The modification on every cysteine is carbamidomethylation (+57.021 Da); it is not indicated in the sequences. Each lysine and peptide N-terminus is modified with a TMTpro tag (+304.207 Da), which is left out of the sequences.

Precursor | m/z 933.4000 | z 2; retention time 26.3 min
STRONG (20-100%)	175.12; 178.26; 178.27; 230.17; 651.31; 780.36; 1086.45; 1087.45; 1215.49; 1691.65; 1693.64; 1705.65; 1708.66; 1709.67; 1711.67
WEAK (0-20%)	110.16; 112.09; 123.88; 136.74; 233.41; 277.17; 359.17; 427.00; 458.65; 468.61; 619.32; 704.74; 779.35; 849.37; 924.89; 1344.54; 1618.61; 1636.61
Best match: GCEECFCSGVSNR
Confidence: secure, 99%
Molecular formula: C67[13C]7H117N21[15N]2O27S3
Precursor error: +1.5 ppm
Intensity explained: 31%
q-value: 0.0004
Species: Mus musculus
Order taken from the database: G1-C2, C5-F6, S8-N12
Peak identities:
112.09: imm. R-NH3
175.12: y1+
359.17: y3-NH3+
619.32: y6+
651.31: b3+
779.35: y7+
780.36: b4+
924.89: p-NH3++
1086.45: y9+
1087.45: b6+
1215.49: y10+
1344.54: y11+

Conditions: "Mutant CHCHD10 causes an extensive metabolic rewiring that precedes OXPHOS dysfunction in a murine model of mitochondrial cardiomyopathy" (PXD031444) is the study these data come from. Sample organism: Mus musculus. Experimental condition: material: heart. Digestion of the proteins employed trypsin. Instrument = Orbitrap Fusion Lumos; fragmentation = HCD.